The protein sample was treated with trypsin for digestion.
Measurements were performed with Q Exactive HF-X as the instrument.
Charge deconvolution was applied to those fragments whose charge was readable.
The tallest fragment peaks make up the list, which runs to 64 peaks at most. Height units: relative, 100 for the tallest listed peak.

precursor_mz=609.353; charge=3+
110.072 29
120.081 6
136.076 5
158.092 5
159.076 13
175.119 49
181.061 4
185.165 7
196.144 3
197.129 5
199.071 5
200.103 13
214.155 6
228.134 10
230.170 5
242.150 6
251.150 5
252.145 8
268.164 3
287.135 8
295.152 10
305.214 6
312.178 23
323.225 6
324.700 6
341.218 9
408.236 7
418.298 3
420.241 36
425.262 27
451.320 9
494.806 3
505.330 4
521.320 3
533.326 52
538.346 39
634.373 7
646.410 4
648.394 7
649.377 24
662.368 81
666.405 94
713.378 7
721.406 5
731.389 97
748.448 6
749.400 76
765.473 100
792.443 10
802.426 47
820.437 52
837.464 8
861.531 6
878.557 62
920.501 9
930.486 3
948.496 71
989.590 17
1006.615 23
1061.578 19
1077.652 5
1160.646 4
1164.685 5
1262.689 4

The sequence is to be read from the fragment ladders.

The precursor ion at m/z 609.353 carries charge 3+, so its neutral mass is 1825.037 Da.

Stepping through the y ions from the C-terminus, beginning from water plus a proton (19.018):
y1 175.119: +156.101 = R
y2 312.178: +137.059 = H
y3 425.262: +113.084 = L/I
y4 538.346: +113.084 = L/I
y5 666.405: +128.059 = Q
y6 765.473: +99.068 = V
y7 878.557: +113.084 = L/I
y8 1006.615: +128.058 = Q
y9 1077.652: +71.037 = A
y10 1164.685: +87.033 = S
From the final y ion to the full peptide (MH+): 661.36 = a stretch that the mass alone does not identify

We read the b series from the N-terminus, starting from a proton (1.007):
b1 420.241: +419.234 = D with the terminal +304.21
b2 533.326: +113.085 = L/I
b3 662.368: +129.042 = E
b4 749.400: +87.032 = S
b5 820.437: +71.037 = A
b6 948.496: +128.059 = Q
b7 1061.578: +113.082 = L/I
b8 1160.646: +99.068 = V

Spectrum assigned to [TMTpro]-DLESAQLVQILHR (calc. 1825.038 Da). Note that the steps do not separate L from I.

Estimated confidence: very high, 99%
Fragment matches:
175.119,y1
312.178,y2
425.262,y3
538.346,y4
666.405,y5
765.473,y6
878.557,y7
1006.615,y8
1077.652,y9
1164.685,y10
420.241,b1
533.326,b2
662.368,b3
749.400,b4
820.437,b5
948.496,b6
1061.578,b7
1160.646,b8
158.092,y1-NH3
295.152,y2-NH3
408.236,y3-NH3
521.320,y4-NH3
649.377,y5-NH3
748.448,y6-NH3
861.531,y7-NH3
989.590,y8-NH3
731.389,b4-H2O
802.426,b5-H2O
930.486,b6-H2O
505.330,a2
634.373,a3
721.406,a4
792.443,a5
920.501,a6
159.076,SA internal
200.103,AQ internal
214.155,QL-CO internal
228.134,VQ internal
242.150,QL internal
251.150,LH internal
287.135,SAQ internal
341.218,QLV internal
110.072,Imm-H
305.214,tag ion